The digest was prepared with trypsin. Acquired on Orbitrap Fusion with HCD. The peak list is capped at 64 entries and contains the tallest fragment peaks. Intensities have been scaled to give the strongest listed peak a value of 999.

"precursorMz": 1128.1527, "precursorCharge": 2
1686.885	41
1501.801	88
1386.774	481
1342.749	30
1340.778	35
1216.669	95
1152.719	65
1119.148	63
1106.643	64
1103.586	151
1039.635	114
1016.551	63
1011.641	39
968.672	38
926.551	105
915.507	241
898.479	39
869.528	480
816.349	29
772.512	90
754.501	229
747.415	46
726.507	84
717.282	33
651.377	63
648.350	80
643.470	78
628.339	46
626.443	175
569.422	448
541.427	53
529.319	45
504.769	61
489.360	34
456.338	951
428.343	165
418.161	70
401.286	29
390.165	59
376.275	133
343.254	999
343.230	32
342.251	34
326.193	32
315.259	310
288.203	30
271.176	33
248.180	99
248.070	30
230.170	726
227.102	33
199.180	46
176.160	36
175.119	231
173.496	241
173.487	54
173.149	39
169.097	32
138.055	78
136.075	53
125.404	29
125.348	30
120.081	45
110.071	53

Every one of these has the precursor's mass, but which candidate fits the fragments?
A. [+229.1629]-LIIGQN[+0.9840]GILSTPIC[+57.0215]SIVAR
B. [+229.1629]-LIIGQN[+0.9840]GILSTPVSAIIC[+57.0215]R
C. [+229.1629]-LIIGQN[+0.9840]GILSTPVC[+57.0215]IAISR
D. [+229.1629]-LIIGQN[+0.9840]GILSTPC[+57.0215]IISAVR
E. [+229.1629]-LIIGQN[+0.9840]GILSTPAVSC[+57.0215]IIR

Answer: E

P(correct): 99%
Interpreted peaks:
b1	343.254
b2	456.338
cleaved tag	230.170
y13	1386.774
b6	869.528
b3	569.422
a1	315.259
y8	915.507
y1	175.119
b5	754.501
b4	626.443
a2	428.343
y10	1103.586
b8	1039.635
b7	926.551
y11	1216.669
y14	1501.801
a5	726.507
y5	648.350
b9	1152.719
y9	1016.551
precursor-H2O(2+)	1119.148
a3	541.427
y6	747.415
y16	1686.885
y8-NH3	898.479
a8	1011.641
y2-NH3	271.176
internal-PA	169.097
internal-SC[+57.0215]	248.070
y2	288.203
y3	401.286